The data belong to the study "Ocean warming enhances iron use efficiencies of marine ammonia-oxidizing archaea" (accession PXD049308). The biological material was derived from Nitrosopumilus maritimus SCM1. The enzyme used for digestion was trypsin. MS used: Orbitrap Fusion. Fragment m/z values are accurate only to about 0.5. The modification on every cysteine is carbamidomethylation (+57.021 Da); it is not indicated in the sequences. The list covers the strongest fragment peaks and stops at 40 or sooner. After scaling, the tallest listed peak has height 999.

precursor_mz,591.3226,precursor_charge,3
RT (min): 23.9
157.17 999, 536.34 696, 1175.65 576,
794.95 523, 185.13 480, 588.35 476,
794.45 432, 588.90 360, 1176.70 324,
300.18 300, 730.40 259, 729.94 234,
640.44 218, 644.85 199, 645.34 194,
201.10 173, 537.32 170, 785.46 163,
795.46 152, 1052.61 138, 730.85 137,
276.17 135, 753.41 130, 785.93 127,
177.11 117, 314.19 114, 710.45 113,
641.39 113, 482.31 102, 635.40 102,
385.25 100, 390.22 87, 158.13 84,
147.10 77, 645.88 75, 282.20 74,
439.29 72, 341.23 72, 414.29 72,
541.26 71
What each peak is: 147.10 y1 | 276.17 y2 | 439.29 y3 | 536.34 y4 | 635.40 y5 | 482.31 y8²⁺ | 1175.65 y10 | 588.35 y10²⁺ | 644.85 y11²⁺ | 729.94 y13²⁺ | 794.45 y14²⁺ | 185.13 b2 | 314.19 b3 | 385.25 b4 | 785.46 y14-H2O²⁺ | 157.17 a2 | 537.32 y4+i | 1176.70 y10+i
Interpretation: ALEAVLPDKEAVPYEK
Estimated confidence: almost certain, 99%
Lower-ranked matches: -
PTMs: none; Formula: C81H130N18O26; Monoisotopic mass: 1770.9404 Da; Mass error: +3.2 ppm; Explained intensity: 60%; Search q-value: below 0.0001; From protein: type I site-specific deoxyribonuclease (Nmar_0608, A9A375); Residues: 762-777; Taxon: Nitrosopumilus maritimus; Observed mass: 1770.946 Da